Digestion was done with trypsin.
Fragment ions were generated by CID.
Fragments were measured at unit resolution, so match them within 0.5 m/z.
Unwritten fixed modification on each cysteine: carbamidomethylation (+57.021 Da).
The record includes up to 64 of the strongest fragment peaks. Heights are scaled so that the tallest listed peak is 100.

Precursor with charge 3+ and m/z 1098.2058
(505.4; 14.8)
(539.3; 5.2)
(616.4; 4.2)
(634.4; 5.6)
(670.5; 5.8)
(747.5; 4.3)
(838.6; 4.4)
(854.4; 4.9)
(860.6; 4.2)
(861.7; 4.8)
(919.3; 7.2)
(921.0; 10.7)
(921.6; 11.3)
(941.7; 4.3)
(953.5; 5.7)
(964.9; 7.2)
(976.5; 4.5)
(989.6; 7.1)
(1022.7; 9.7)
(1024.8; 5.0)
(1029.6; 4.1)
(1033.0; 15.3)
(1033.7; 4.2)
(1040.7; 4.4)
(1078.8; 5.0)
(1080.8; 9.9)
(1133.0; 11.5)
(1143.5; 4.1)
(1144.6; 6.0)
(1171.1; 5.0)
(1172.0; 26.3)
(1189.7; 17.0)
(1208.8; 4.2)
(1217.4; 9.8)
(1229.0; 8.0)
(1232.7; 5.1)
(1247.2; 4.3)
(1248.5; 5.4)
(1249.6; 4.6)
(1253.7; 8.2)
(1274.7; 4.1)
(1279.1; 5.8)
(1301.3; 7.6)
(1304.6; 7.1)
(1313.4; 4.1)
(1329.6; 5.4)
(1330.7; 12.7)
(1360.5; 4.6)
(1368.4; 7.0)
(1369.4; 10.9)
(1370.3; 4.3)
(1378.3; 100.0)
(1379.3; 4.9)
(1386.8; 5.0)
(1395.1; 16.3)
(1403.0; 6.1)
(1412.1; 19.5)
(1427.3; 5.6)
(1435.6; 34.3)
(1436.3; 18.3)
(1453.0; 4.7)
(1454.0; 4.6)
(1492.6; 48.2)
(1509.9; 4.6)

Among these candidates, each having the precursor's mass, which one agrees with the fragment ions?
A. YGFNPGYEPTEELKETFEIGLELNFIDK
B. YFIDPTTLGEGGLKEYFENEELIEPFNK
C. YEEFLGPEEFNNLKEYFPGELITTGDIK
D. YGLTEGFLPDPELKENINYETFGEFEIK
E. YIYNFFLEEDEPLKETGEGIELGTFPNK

B fits best.

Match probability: 0.99
Interpreted peaks: y4 (505.4), b4 (539.3), y5-H2O (616.4), y5 (634.4), y6 (747.5), b7 (838.6), y7 (860.6), y8 (989.6), y18 2+ (1078.8), y20 2+ (1172.0), b21 2+ (1217.4), y10 (1232.7), b24 2+ (1395.1), y25 2+ (1435.6)